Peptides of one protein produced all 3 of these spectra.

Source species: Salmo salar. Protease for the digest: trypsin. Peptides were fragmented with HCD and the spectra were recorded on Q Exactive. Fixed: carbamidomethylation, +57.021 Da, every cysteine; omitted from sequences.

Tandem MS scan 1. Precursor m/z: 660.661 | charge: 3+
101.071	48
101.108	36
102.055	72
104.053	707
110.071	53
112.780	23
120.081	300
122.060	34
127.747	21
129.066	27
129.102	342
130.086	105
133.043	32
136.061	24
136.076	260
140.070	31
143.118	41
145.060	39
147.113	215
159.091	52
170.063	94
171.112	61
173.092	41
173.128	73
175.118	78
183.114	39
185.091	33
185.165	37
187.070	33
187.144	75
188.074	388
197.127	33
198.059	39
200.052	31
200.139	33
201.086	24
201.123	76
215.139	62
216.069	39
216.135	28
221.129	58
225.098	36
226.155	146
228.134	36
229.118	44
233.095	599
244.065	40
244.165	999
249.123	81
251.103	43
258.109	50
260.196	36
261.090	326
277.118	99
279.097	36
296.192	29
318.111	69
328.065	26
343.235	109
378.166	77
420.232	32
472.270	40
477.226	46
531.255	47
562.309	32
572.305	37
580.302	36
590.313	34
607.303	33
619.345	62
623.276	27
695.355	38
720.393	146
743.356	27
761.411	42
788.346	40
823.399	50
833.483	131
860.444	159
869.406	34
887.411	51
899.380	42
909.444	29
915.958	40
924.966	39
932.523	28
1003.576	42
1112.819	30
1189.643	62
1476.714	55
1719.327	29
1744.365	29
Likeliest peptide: MEGSGNSKGEAVLTFEVPK (near certain)
Peaks accounted for: y2 = 244.17; M immonium = 104.05; a2 = 233.10; y1-H2O = 129.10; b2 = 261.09; F immonium = 120.08; y1 = 147.11; y17 2+ = 860.44; y6 = 720.39; y2-H2O = 226.16; y7 = 833.48; y3 = 343.24; y1-NH3 = 130.09; internal FE = 277.12; internal TF = 249.12; internal TFE = 378.17; internal EV-CO = 201.12; internal LT-CO = 187.14; E immonium = 102.06; b3 = 318.11; internal LT = 215.14; y5 = 619.35; y11 = 1189.64; internal AV = 171.11; internal TF-CO = 221.13; internal GEA = 258.11; internal EV = 229.12; y9 = 1003.58; internal AV-CO = 143.12; internal EA-CO = 173.09; y18-H2O 2+ = 915.96; y4 = 472.27; y18 2+ = 924.97; internal GS = 145.06; K immonium = 101.11; internal EG = 187.07; internal VP = 197.13; internal SK = 216.14; internal EA = 201.09

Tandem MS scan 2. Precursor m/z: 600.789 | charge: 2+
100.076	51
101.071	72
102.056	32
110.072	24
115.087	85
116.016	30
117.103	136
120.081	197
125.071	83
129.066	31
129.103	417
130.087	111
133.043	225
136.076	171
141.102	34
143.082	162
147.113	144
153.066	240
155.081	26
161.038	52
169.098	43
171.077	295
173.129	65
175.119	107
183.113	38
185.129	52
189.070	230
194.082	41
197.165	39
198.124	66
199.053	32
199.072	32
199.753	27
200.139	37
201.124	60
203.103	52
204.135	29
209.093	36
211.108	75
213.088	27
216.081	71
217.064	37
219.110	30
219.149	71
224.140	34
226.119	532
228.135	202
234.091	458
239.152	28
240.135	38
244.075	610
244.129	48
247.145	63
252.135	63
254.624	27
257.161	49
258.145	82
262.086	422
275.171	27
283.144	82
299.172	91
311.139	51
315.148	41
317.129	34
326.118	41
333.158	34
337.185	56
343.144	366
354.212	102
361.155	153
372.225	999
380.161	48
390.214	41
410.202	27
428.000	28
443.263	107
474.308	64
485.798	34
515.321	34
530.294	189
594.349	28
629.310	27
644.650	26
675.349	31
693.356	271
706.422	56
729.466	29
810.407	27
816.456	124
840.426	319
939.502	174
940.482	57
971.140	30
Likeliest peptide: CTVFYSAPQK (near certain)
Peaks accounted for: y3 = 372.23; b2-H2O = 244.08; internal PQ = 226.12; a2 = 234.09; b2 = 262.09; y1-H2O = 129.10; b3-H2O = 343.14; y7 = 840.43; y6 = 693.36; a1 = 133.04; F immonium = 120.08; y5 = 530.29; y8 = 939.50; Y immonium = 136.08; b3 = 361.16; y1 = 147.11; y1-NH3 = 130.09; y4 = 443.26; y3-H2O = 354.21; internal FY-CO = 283.14; y2-NH3 = 258.15; Q immonium = 101.07; internal VF-CO = 219.15; internal PQ-CO = 198.12; internal TV-CO = 173.13; internal VF = 247.15; internal TV = 201.12; internal FY = 311.14; y2-H2O = 257.16; internal AP = 169.10; internal TV-H2O = 183.11; a3 = 333.16; internal AP-CO = 141.10; y6-H2O = 675.35; y2 = 275.17

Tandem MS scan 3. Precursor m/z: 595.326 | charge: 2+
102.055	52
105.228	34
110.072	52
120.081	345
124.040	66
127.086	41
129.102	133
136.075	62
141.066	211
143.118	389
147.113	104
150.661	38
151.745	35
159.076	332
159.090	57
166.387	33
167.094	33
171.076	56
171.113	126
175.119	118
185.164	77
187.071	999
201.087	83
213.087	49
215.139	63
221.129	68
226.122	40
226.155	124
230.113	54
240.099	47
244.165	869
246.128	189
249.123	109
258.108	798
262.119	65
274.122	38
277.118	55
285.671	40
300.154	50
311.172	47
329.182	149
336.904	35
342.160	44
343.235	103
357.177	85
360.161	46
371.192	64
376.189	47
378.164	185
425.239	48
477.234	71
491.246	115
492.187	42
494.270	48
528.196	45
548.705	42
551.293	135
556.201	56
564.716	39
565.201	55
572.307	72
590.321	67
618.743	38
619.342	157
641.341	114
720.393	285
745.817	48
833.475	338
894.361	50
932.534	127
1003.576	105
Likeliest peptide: GEAVLTFEVPK (near certain)
Peaks accounted for: b2 = 187.07; y2 = 244.17; b3 = 258.11; internal AV-CO = 143.12; F immonium = 120.08; y7 = 833.48; a2 = 159.08; y6 = 720.39; internal TFE = 378.16; y5 = 619.34; a4 = 329.18; y1-H2O = 129.10; y8 = 932.53; internal AV = 171.11; y2-H2O = 226.16; internal LTFE = 491.25; internal TF = 249.12; y9 = 1003.58; y1 = 147.11; y3 = 343.24; b4 = 357.18; internal EA = 201.09; internal TFEV = 477.23; internal TF-CO = 221.13; internal LT = 215.14; internal FE = 277.12; a3 = 230.11; E immonium = 102.06; internal EAV = 300.15; internal FEV = 376.19; b3-H2O = 240.10

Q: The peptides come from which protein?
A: Complement C4-B (LOC106581002, A0A1S3NRS7).